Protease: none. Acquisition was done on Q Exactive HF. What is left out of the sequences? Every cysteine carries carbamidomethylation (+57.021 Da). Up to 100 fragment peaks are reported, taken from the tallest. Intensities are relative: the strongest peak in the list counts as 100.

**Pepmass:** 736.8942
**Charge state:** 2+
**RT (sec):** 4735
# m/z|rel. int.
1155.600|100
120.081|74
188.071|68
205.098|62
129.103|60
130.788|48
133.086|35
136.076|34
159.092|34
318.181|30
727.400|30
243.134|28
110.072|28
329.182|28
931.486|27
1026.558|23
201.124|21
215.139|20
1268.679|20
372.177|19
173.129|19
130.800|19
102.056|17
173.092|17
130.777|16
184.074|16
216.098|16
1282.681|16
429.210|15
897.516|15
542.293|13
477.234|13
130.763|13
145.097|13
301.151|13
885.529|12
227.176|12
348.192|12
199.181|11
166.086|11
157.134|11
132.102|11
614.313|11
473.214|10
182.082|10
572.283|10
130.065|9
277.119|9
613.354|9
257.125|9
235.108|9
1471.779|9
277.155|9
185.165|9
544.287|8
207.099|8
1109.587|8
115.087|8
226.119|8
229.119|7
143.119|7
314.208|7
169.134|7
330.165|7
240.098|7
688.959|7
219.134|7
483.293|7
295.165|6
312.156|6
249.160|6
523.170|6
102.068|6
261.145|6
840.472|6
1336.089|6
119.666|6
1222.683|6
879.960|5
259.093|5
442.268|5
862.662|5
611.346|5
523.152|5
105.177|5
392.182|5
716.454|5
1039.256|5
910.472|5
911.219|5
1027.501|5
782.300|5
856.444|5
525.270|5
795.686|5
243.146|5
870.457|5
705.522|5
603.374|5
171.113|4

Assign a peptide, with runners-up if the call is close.
TAQQINKLEELW
Estimated confidence: 0.99

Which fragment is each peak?
102.056 immonium E, 145.097 a2, 159.092 immonium W, 173.092 b2, 205.098 y1, 301.151 b3, 318.181 y2, 372.177 int LEE, 429.210 b4, 525.270 b5-NH3, 542.293 b5, 897.516 b8, 931.486 y7, 1026.558 b9, 1155.600 b10, 1268.679 b11, 1282.681 y10-H2O

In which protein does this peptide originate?
Regulator of nonsense transcripts 1 (UPF1, Q92900), residues 258 to 269.

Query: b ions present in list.
b2, b3, b4, b5, b8, b9, b10 and b11.

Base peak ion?
m/z 1155.600 is assigned as b10, that is, the first 10 residues (TAQQINKLEE), charge 1+.

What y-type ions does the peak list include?
y1, y2 and y7.